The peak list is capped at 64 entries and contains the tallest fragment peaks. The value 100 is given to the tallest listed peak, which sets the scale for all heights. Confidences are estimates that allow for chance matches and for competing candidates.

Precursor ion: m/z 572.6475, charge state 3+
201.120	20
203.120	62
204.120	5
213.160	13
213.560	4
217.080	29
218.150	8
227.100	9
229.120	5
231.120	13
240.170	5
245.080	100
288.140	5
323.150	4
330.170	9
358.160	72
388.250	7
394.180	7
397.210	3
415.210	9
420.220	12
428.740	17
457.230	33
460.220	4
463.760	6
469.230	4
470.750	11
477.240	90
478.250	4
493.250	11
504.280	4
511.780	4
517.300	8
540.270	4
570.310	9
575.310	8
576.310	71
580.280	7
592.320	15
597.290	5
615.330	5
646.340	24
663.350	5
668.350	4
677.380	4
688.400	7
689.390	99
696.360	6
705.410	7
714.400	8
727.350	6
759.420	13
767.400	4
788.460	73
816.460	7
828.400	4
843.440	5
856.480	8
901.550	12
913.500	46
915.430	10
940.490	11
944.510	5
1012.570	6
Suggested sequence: GHQAVVLAPEVTVHMK
Certainty: 90%
Modifications: none | Formula: C76H126N22O21S | Theoretical neutral mass: 1714.9189 Da | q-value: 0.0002 | Order not shown by the fragments: G1-Q3, T12-V13, H14-K16
Peak annotations: 428.740 -> b9-NH3 2+, 592.320 -> b6, 759.420 -> b8-NH3, 470.750 -> y8 2+, 940.490 -> y8, 493.250 -> b5, 415.210 -> y3, 714.400 -> y6, 856.480 -> b9-NH3, 688.400 -> y13-H2O 2+, 705.410 -> b7, 394.180 -> b4, 843.440 -> y7, 615.330 -> y5, 323.150 -> b3

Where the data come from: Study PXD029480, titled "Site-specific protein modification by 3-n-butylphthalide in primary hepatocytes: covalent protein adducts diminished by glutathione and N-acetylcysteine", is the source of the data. Sample origin: Rattus norvegicus. Enzyme used for proteolysis: trypsin. Instrument used: Q Exactive HF-X.